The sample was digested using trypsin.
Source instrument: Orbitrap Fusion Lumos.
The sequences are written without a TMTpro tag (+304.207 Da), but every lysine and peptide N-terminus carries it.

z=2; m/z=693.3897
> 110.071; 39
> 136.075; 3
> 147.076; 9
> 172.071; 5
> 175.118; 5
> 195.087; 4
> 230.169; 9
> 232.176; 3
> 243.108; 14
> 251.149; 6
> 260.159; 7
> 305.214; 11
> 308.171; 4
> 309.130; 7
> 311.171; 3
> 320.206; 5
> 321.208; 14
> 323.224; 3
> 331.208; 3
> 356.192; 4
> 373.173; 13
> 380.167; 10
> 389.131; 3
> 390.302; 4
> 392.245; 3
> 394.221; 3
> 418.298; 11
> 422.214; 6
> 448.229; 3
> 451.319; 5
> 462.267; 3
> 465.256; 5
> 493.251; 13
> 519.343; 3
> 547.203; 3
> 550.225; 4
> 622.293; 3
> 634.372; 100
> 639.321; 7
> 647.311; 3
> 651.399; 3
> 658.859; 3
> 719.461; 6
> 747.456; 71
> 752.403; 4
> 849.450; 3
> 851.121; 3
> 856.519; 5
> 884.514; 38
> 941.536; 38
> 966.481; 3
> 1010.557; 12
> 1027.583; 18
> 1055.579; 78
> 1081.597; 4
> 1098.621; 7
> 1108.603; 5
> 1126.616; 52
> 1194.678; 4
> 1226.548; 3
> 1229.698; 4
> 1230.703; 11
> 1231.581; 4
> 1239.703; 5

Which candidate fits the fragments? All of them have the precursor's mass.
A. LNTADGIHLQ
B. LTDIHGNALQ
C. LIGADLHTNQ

Select B (LTDIHGNALQ). For the b and y ions, the match counts are 5 for A, 13 for B and 3 for C.

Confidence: 99%
Annotated peaks:
110.071	imm H
147.076	y(1)+
172.071	internal GN
195.087	internal HG
243.108	internal GNA
251.149	internal IH
260.159	y(2)+
305.214	whole tag
308.171	internal IHG
309.130	internal HGN
356.192	internal GNAL
380.167	internal HGNA
390.302	a(1)+
418.298	b(1)+
422.214	internal IHGN
462.267	b(6)-H2O++
519.343	b(2)+
622.293	y(6)-NH3+
634.372	b(3)+
639.321	y(6)+
719.461	a(4)+
747.456	b(4)+
752.403	y(7)+
856.519	a(5)+
884.514	b(5)+
941.536	b(6)+
1027.583	a(7)+
1055.579	b(7)+
1098.621	a(8)+
1108.603	b(8)-H2O+
1126.616	b(8)+
1239.703	b(9)+